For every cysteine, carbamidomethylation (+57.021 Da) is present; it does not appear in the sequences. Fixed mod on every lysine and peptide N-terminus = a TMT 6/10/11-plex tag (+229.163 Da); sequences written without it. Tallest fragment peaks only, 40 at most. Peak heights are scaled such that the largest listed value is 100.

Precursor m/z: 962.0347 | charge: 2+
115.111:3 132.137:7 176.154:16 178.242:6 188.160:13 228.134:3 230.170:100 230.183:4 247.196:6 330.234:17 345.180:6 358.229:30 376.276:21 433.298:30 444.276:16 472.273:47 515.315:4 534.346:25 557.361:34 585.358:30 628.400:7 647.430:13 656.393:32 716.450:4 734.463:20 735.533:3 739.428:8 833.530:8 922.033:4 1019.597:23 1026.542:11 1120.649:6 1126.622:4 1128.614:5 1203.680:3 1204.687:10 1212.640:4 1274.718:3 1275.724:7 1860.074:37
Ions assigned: y1 +K 376.276; y2 +G 433.298; y3 +T 534.346; y4 +L 647.430; y5 +S 734.463; y6 +V 833.530; y8 +GE 1019.597; y9 +T 1120.649; b1 +Q 358.229; b2 +N 472.273; b3 +L 585.358; b4 +A 656.393; y5-H2O 716.450; y10-CH4SO 1203.680; y11-CH4SO 1274.718; b5-CH4SO 739.428; b8-CH4SO 1026.542; b10-CH4SO 1212.640; a1 330.234; a2 444.276; a3 557.361; a4 628.400; int(NL) 228.134; cleaved tag 230.170
Candidate: QNLAM(ox)TGEVSLTGK (0.99)
Modified residues: oxidation on M5
Calculated monoisotopic mass: 1922.0549 Da
Mass error: -0.0 ppm
Intensity explained: 79%
Bonds covered: 12 of 13
Species: Homo sapiens
Precursor neutral mass: 1922.055 Da

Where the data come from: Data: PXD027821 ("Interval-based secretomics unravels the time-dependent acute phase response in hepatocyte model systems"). Organism: Homo sapiens. Digested with trypsin. Instrument of acquisition: Q Exactive.